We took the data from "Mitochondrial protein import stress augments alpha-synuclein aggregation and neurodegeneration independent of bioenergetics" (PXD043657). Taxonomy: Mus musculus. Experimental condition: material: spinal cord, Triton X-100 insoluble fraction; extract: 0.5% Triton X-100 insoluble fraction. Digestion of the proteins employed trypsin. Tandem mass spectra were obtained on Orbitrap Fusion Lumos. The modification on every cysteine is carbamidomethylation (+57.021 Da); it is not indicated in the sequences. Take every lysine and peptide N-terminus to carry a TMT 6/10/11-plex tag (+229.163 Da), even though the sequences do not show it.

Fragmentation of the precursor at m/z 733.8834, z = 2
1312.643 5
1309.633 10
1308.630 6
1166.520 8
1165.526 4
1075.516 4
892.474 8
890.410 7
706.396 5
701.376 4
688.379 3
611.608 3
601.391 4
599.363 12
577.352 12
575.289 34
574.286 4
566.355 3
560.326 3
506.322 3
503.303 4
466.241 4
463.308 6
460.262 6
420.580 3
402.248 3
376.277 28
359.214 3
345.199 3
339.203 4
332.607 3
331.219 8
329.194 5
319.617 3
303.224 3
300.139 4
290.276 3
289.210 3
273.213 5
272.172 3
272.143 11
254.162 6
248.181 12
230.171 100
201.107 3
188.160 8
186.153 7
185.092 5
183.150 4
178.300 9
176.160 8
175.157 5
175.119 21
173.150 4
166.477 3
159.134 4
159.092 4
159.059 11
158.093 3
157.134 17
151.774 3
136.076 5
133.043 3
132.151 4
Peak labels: y1 +K = 376.277; y2 +S = 463.308; y3 +N = 577.352; y4 +E = 706.396; y5 +W = 892.474; b1 +T = 331.219; b2 +E = 460.262; b3 +D = 575.289; b5 +WE = 890.410; y3-NH3 = 560.326; y4-H2O = 688.379; a1 = 303.224; imm. W = 159.092; whole tag = 230.171
Likeliest peptide: TEDWENSK, 99%
Mods: only the fixed ones | Elemental formula: C58[13C]8H101N13[15N]2O22 | Precursor mass error: +4.6 ppm | Bonds covered: 7 of 7 | Protein match: Small ribosomal subunit protein mS35 (Mrps35, Q8BJZ4) | Protein positions: 233-240 | Taxon: Mus musculus | Measured neutral mass: 1465.752 Da | Residues whose order the peaks leave open: none